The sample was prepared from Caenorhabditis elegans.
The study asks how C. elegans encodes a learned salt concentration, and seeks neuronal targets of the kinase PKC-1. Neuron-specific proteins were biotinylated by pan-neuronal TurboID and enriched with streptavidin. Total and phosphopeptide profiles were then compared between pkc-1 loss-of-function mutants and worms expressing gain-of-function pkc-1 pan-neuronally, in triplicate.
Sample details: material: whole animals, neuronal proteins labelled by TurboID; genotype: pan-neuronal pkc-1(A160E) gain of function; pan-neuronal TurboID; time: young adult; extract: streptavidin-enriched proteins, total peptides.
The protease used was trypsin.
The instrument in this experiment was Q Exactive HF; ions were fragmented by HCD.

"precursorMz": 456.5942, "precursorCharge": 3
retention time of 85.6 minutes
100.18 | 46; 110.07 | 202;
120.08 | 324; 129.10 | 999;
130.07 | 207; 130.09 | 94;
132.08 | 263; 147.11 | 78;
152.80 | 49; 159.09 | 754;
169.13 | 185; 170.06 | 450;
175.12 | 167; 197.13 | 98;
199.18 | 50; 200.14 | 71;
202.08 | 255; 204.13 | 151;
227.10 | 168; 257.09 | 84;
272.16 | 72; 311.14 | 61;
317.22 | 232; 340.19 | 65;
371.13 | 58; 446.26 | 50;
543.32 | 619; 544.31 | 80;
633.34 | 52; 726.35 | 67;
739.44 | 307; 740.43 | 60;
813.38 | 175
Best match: WSNIKPVPELGK (99%)
Elemental formula: C64H102N16O17
Theoretical neutral mass: 1366.7609 Da
Explained intensity: 53%
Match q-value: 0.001
Protein match: DnaJ homolog subfamily C member 2 (dnj-11, Q94216)
Protein's organism: Caenorhabditis elegans
Measured neutral mass: 1366.761 Da
Residues the ladder does not order: W1-K5, P6-V7
Annotated peaks:
mz,ion
147.11,y1
204.13,y2
317.22,y3
446.26,y4
543.32,y5
272.16,y5++
739.44,y7
129.10,y1-H2O
130.09,y1-NH3
371.13,b3-NH3
340.19,PEL internal
159.09,imm W